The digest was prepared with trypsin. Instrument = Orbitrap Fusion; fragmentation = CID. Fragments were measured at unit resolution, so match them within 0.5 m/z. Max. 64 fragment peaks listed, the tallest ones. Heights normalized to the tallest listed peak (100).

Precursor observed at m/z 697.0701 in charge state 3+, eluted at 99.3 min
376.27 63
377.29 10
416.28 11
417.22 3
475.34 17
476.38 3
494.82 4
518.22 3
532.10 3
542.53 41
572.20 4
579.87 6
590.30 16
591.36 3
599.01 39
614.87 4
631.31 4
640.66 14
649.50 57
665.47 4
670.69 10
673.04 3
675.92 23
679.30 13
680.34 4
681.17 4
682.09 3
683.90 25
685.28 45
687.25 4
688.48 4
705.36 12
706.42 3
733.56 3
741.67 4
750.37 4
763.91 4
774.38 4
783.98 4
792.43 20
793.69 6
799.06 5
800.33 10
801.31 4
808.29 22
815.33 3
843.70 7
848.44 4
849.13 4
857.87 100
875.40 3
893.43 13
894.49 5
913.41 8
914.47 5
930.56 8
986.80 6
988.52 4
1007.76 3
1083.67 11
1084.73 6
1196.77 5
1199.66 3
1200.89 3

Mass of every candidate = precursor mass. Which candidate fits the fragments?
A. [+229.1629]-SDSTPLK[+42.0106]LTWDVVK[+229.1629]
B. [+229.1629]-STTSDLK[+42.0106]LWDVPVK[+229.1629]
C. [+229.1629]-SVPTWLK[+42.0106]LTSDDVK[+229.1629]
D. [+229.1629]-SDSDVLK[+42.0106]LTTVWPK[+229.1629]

Answer: C
A count of matched b and y ions gives 6 for A, 6 for B, 17 for C and 4 for D.

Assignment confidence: very high, 99%
Peak identities: 857.87 = b(13)++ | 376.27 = y(1) | 649.50 = b(9)++ | 542.53 = b(7)++ | 599.01 = b(8)++ | 683.90 = b(10)-H2O++ | 808.29 = b(12)++ | 792.43 = y(5) | 475.34 = y(2) | 590.30 = y(3) | 893.43 = y(6) | 705.36 = y(4) | 416.28 = b(2) | 1083.67 = b(7) | 377.29 = y(1) isotope | 800.33 = b(5) | 913.41 = b(6) | 1084.73 = b(7) isotope | 1196.77 = b(8) | 894.49 = y(6) isotope | 914.47 = b(6) isotope | 801.31 = b(5) isotope | 774.38 = y(5)-H2O | 988.52 = y(7)-H2O | 750.37 = b(11)++ | 875.40 = y(6)-H2O | 591.36 = y(3) isotope | 417.22 = b(2) isotope | 706.42 = y(4) isotope | 476.38 = y(2) isotope